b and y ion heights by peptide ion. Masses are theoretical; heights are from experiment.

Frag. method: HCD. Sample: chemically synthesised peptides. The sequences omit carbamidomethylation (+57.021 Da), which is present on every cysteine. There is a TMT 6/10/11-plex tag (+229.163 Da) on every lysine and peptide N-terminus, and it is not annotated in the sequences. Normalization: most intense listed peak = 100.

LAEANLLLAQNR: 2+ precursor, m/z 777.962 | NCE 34
175.119, 40 y1
343.254, 100 b1
414.291, 60 b2
488.258, 20 y4
543.334, 60 b3
601.342, 20 y5
614.371, 20 b4
714.426, 20 y6
728.414, 60 b5
841.498, 80 b6
941.553, 40 y8
954.582, 60 b7
1012.590, 60 y9
1067.666, 40 b8
1138.703, 20 b9
1141.632, 40 y10
1212.670, 100 y11

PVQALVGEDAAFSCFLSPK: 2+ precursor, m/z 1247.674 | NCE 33
376.276, 18 y1
426.291, 19 b2
473.328, 100 y2
554.350, 25 b3
560.361, 46 y3
625.387, 30 b4
673.445, 10 y4
738.471, 44 b5
820.513, 6 y5
837.540, 43 b6
894.561, 9 b7
980.544, 7 y6
1023.604, 9 b8
1067.576, 10 y7
1138.631, 17 b9
1209.668, 8 b10
1214.644, 6 y8
1280.705, 10 b11
1285.681, 4 y9
1356.718, 10 y10
1427.773, 5 b12
1471.745, 3 y11
1514.805, 2 b13
1657.809, 7 y13
1756.878, 2 y14
1821.904, 2 b15
1934.988, 2 b16

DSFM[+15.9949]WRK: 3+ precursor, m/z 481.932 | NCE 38
266.692, 8 y2(2+)
345.197, 49 b1
359.732, 29 y3(2+)
376.276, 100 y1
432.229, 74 b2
532.377, 2 y2
534.760, 6 b6(2+)
550.300, 17 y6(2+)
579.298, 94 b3
726.333, 14 b4
1068.513, 8 b6

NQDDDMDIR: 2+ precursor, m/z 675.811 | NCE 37
175.119, 19 y1
288.203, 100 y2
344.213, 7 b1
472.272, 4 b2
534.270, 9 y4
587.299, 9 b3
649.297, 6 y5
702.326, 11 b4
764.324, 5 y6
817.353, 21 b5
879.351, 1 y7
948.393, 4 b6
1007.410, 1 y8
1063.420, 39 b7

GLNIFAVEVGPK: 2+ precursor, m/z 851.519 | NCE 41
287.192, 33 b1
376.276, 22 y1
400.276, 29 b2
473.328, 49 y2
514.319, 100 b3
530.350, 69 y3
627.403, 53 b4
629.418, 27 y4
758.461, 16 y5
774.471, 53 b5
845.508, 57 b6
857.529, 10 y6
928.567, 11 y7
944.577, 26 b7
1073.619, 32 b8
1075.635, 8 y8
1172.688, 6 b9
1188.719, 1 y9
1229.709, 3 b10
1302.762, 1 y10

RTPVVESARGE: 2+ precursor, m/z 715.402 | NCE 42
148.060, 11 y1
205.082, 17 y2
361.183, 10 y3
386.271, 61 b1
432.220, 14 y4
456.279, 28 b6(2+)
487.319, 11 b2
499.795, 27 b7(2+)
519.252, 63 y5
535.314, 10 b8(2+)
613.364, 17 b9(2+)
641.875, 12 b10(2+)
648.295, 13 y6
747.363, 13 y7
782.509, 16 b5
846.432, 9 y8
911.551, 24 b6
943.484, 100 y9
998.583, 12 b7
1044.532, 49 y10
1069.620, 22 b8

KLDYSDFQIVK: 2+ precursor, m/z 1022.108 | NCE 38
376.276, 100 y1
475.344, 48 y2
587.428, 49 b1
588.428, 31 y3
590.834, 38 b6(2+)
664.369, 14 b7(2+)
700.512, 11 b2
716.487, 9 y4
728.398, 43 b8(2+)
728.898, 21 y10(2+)
784.940, 6 b9(2+)
815.539, 74 b3
863.555, 33 y5
978.602, 15 b4
1065.635, 16 b5
1180.661, 46 b6
1228.677, 18 y8
1327.730, 13 b7
1343.704, 8 y9
1455.788, 25 b8
1456.788, 17 y10
1568.872, 6 b9